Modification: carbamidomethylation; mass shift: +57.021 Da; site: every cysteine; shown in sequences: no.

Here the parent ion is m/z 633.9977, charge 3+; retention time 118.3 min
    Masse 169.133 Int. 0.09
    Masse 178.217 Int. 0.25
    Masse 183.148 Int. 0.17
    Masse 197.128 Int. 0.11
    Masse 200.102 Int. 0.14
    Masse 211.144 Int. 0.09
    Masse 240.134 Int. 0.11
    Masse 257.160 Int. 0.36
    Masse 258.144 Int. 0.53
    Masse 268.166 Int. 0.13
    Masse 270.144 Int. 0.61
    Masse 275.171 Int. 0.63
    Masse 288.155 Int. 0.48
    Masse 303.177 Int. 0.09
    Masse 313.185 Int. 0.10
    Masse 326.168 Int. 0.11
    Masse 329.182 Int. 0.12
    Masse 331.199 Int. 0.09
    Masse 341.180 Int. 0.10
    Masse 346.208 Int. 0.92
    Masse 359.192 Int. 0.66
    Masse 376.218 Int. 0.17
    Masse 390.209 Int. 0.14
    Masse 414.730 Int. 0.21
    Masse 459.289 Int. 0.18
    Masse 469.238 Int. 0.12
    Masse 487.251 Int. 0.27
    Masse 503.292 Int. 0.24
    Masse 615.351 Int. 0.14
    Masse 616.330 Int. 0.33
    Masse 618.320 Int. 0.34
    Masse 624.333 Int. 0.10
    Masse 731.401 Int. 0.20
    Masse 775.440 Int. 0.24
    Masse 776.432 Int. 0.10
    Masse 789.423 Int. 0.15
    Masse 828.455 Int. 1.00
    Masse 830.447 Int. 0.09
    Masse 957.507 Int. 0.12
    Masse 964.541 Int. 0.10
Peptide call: GLPVASVTSMEPLDLSGAR - probable, 90%
PTMs: none
Backbone bonds with an ion: 8 of 18
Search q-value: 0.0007
Protein match: Retinal guanylyl cyclase 1 (GUCY2D, Q02846)
Position in protein: 209-227
Matched peaks: 303.177 y3 | 390.209 y4 | 503.292 y5 | 618.320 y6 | 731.401 y7 | 828.455 y8 | 414.730 y8++ | 957.507 y9 | 268.166 b3 | 240.134 internal VAS-H2O | 258.144 internal VAS | 270.144 internal SVT-H2O | 288.155 internal SVT | 326.168 internal PLD | 329.182 internal LSGA | 359.192 internal ASVT

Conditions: The biological material was derived from Homo sapiens. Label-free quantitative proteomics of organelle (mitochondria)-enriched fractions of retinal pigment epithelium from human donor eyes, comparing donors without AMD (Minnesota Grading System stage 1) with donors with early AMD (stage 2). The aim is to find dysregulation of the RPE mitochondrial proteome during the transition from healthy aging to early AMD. Sample details: material: retinal pigment epithelium, organelle-enriched fraction; clinical group: early AMD (Minnesota Grading System stage 2). The sample was digested using trypsin. The mass spectrometer used for acquisition was Orbitrap Fusion Lumos.